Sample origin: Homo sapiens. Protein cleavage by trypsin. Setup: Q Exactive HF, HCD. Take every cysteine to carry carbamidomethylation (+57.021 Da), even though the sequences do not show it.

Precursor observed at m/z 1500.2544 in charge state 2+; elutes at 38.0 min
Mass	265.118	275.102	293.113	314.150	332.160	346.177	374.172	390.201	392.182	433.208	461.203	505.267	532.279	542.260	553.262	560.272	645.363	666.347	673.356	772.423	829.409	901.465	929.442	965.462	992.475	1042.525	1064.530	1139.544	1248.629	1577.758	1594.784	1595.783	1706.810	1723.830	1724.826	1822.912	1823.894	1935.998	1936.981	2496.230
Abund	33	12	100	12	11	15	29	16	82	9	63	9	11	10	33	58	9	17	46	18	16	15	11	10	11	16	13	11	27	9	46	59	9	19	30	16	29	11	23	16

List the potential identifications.
EYVLPSFEVIVEPTEKFYYIYNEK (firm, 99%)

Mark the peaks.
293.113 b2, 392.182 b3, 461.203 internal PSFE, 1595.783 y12 M+1, 560.272 internal PSFEV, 673.356 internal PSFEVI, 1594.784 y12, 265.118 a2, 553.262 y4, 1724.826 y13 M+1, 374.172 b3-H2O, 1723.830 y13, 666.347 y5, 829.409 y6, 1822.912 y14, 390.201 y3, 1064.530 b9, 314.150 internal PSF-H2O, 275.102 b2-H2O, 992.475 y7, 1935.998 y15, 1139.544 y8, 332.160 internal PSF, 965.462 b8, 1706.810 y13-NH3, 1577.758 y12-NH3, 505.267 b4

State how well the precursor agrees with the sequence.
The calculated value is m/z 1500.2519, and the resulting error is +1.7 ppm.

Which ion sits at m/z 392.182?
The annotation at m/z 392.182 is b3, which stands for the first 3 residues (EYV), charge 1+.